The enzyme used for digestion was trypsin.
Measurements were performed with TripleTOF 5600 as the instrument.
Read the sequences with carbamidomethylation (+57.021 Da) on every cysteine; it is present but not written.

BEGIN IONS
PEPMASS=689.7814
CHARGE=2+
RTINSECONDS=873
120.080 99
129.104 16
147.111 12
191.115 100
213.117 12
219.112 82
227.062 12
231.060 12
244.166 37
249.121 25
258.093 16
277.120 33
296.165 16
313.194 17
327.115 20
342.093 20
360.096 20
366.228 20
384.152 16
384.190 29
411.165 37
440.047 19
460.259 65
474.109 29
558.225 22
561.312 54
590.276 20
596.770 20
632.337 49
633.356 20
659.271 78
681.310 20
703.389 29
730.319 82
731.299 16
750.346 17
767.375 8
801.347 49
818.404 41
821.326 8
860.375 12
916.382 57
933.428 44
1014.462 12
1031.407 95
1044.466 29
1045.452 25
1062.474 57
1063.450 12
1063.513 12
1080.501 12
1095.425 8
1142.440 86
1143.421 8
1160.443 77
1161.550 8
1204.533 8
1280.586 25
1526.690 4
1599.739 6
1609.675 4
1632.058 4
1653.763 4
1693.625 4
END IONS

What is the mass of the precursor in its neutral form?
1377.548 Da [(m/z − 1.00728) × 2].

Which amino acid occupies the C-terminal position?
Lysine, symbol K.

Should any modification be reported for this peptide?
Reportable modification: yes; phosphorylation on S10.

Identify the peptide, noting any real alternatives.
AFEDDAATFS(+79.97)PK, 99%

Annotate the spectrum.
120.080 = Imm-F | 147.111 = y1 | 191.115 = a2 | 219.112 = b2 | 231.060 = DD internal | 244.166 = y2 | 249.121 = TF internal | 277.120 = FE internal | 411.165 = y3 | 460.259 = y4-H3PO4 | 558.225 = y4 | 561.312 = y5-H3PO4 | 632.337 = y6-H3PO4 | 659.271 = y5 | 703.389 = y7-H3PO4 | 730.319 = y6 | 801.347 = y7 | 818.404 = y8-H3PO4 | 821.326 = b8 | 916.382 = y8 | 933.428 = y9-H3PO4 | 1031.407 = y9 | 1062.474 = y10-H3PO4 | 1142.440 = y10-H2O | 1143.421 = y10-NH3 | 1160.443 = y10

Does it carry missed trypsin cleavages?
No missed cleavages.

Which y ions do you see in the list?
y1, y2, y3, y4, y5, y6, y7, y8, y9 and y10.